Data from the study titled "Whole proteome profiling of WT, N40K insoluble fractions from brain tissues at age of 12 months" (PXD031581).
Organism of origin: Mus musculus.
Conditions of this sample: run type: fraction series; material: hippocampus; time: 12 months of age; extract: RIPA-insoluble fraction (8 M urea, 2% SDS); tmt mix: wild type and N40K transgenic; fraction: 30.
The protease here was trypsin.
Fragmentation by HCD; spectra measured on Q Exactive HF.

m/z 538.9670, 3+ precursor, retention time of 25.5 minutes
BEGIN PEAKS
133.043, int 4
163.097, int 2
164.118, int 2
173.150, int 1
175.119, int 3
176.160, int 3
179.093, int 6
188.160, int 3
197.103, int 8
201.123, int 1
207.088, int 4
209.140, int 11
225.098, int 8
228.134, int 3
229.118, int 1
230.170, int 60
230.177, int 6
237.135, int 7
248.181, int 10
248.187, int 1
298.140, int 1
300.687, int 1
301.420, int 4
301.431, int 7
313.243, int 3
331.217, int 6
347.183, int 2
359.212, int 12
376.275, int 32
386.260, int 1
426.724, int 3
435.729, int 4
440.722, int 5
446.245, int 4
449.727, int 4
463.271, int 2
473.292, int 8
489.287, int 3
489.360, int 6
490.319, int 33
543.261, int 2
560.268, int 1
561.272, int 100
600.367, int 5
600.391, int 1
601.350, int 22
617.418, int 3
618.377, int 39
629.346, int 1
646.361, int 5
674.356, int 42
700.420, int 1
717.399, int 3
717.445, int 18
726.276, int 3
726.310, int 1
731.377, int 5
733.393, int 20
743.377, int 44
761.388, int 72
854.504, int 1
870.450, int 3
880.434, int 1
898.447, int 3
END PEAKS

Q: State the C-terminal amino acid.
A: Lysine (K)

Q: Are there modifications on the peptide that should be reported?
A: Yes, it is modified: a TMT 6/10/11-plex tag on the N-terminus and a TMT 6/10/11-plex tag on K10.

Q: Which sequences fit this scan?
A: (tmt)-ESDLSHVQNK(tmt) (firm)

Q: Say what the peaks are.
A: {"b3": 561.272, "b5": 761.388, "cleaved tag": 230.170, "b5-18": 743.377, "b4": 674.356, "y3": 618.377, "y2": 490.319, "y1": 376.275, "y3-17": 601.350, "a5": 733.393, "y4": 717.445, "b1": 359.212, "internal HV-28": 209.140, "y2-17": 473.292, "internal SH-28": 197.103, "internal SH": 225.098, "internal HV": 237.135, "a1": 331.217, "y3-18": 600.367, "b6-18^2+": 440.722, "a4": 646.361, "b2": 446.245, "internal SH-18": 207.088, "b6^2+": 449.727, "b6": 898.447, "internal VQ": 228.134, "a6": 870.450, "b3-18": 543.261, "internal LS": 201.123, "y5": 854.504, "b6-18": 880.434, "internal DL": 229.118, "y4-17": 700.420}

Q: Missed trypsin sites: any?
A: No missed sites.

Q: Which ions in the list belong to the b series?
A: b1, b2, b3, b4, b5 and b6.

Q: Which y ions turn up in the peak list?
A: y1, y2, y3, y4 and y5.